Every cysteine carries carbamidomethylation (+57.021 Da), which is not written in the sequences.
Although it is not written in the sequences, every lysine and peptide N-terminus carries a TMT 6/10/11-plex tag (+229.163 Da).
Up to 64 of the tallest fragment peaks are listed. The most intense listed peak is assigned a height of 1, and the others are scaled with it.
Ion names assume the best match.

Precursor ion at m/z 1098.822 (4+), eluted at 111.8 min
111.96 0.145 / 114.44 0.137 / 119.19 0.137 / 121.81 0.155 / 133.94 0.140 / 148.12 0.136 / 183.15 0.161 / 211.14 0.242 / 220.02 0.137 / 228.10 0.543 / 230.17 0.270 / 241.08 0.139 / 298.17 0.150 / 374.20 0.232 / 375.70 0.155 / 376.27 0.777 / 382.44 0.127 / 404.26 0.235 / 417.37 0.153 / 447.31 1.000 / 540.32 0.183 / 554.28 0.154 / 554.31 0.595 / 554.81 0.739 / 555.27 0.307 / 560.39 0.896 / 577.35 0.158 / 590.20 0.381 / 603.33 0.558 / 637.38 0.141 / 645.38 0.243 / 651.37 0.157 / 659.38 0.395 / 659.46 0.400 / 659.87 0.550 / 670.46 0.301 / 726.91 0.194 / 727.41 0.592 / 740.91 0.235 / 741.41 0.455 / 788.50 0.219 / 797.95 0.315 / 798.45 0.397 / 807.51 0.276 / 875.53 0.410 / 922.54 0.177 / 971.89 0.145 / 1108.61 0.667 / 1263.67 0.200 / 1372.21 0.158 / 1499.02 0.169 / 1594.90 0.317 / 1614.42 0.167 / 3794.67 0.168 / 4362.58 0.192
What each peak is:
ion	m/z
y(1)+ +K	376.27
y(2)+ +A	447.31
y(3)+ +L	560.39
y(4)+ +V	659.46
y(5)+ +E	788.50
y(6)+ +S	875.53
b(4)+	670.46
b(5)+ +H	807.51
b(5)++	404.26
b(8)++ +NGE	554.31
b(10)++ +PL	659.38
b(11)++ +Y	740.91
PVT internal	298.17
PLY internal	374.20
PVTQE internal	555.27
PM(+15.99)TED internal	590.20
whole tag	230.17
First choice: LTLLHNGEPLYIPVTQEPAPM(+15.99)TEDLLEEQSEVLAK (prob. 0.90)
PTMs: oxidation on M21
Elemental formula: C191[13C]8H321N43[15N]2O63S
Calculated monoisotopic mass: 4391.3228 Da
Matched intensity: 42%
Bonds covered: 11 of 34
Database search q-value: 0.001
Source protein: Rab3 GTPase-activating protein catalytic subunit (Rab3gap1, Q80UJ7)
Precursor neutral mass: 4391.259 Da

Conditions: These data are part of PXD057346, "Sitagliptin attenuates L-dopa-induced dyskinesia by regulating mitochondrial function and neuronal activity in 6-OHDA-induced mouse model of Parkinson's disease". The biological material was derived from Mus musculus. Proteins were proteolysed with trypsin. Fragmentation was carried out by HCD, with Orbitrap Exploris 240 as the instrument.